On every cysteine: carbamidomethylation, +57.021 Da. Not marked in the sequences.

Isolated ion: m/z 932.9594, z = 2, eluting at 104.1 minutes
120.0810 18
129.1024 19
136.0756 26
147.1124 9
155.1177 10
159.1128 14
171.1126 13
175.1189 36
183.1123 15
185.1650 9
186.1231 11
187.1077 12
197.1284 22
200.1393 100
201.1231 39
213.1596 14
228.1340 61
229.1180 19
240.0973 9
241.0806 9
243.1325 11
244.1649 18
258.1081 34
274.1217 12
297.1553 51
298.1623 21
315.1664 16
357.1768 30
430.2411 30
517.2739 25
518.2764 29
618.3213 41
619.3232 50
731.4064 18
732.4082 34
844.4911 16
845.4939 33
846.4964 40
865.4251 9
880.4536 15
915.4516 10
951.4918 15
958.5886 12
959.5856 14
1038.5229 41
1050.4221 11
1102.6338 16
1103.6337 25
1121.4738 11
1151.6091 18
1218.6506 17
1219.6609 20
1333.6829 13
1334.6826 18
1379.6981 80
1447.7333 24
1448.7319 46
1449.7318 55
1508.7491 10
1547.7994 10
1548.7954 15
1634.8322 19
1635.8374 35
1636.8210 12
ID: DIQEPMLSATSEQFIR (prob. 99%)
Mods: none
Chemical formula: C80H129N21O28S
Calculated mass: 1863.9037 Da
Share of listed intensity explained: 21%
Cleavages seen: 8 of 15
Taxon: Tenebrio molitor
Observed mass: 1863.904 Da
Stretches of unproven order: D1-I2, P5-M6, T10-I15
Assignments:
120.0810 18 imm(F)
129.1024 19 unassigned
136.0756 26 unassigned
147.1124 9 unassigned
155.1177 10 unassigned
159.1128 14 unassigned
171.1126 13 unassigned
175.1189 36 y1
183.1123 15 unassigned
185.1650 9 unassigned
186.1231 11 unassigned
187.1077 12 unassigned
197.1284 22 unassigned
200.1393 100 unassigned
201.1231 39 a2
213.1596 14 unassigned
228.1340 61 unassigned
229.1180 19 b2
240.0973 9 unassigned
241.0806 9 unassigned
243.1325 11 unassigned
244.1649 18 unassigned
258.1081 34 unassigned
274.1217 12 unassigned
297.1553 51 unassigned
298.1623 21 unassigned
315.1664 16 unassigned
357.1768 30 b3
430.2411 30 unassigned
517.2739 25 unassigned
518.2764 29 unassigned
618.3213 41 unassigned
619.3232 50 unassigned
731.4064 18 unassigned
732.4082 34 unassigned
844.4911 16 unassigned
845.4939 33 unassigned
846.4964 40 unassigned
865.4251 9 unassigned
880.4536 15 y7
915.4516 10 unassigned
951.4918 15 y8
958.5886 12 unassigned
959.5856 14 unassigned
1038.5229 41 y9
1050.4221 11 unassigned
1102.6338 16 unassigned
1103.6337 25 unassigned
1121.4738 11 unassigned
1151.6091 18 y10
1218.6506 17 unassigned
1219.6609 20 unassigned
1333.6829 13 unassigned
1334.6826 18 unassigned
1379.6981 80 y12
1447.7333 24 unassigned
1448.7319 46 unassigned
1449.7318 55 unassigned
1508.7491 10 y13
1547.7994 10 unassigned
1548.7954 15 unassigned
1634.8322 19 unassigned
1635.8374 35 unassigned
1636.8210 12 y14

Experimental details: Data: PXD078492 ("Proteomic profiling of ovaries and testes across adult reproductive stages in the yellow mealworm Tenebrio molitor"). Taxonomy: Tenebrio molitor. Experimental condition: material: ovary; time: 1 days post-eclosion. Proteins were proteolysed with trypsin. Instrument used: Q Exactive HF. Fragmentation used: HCD.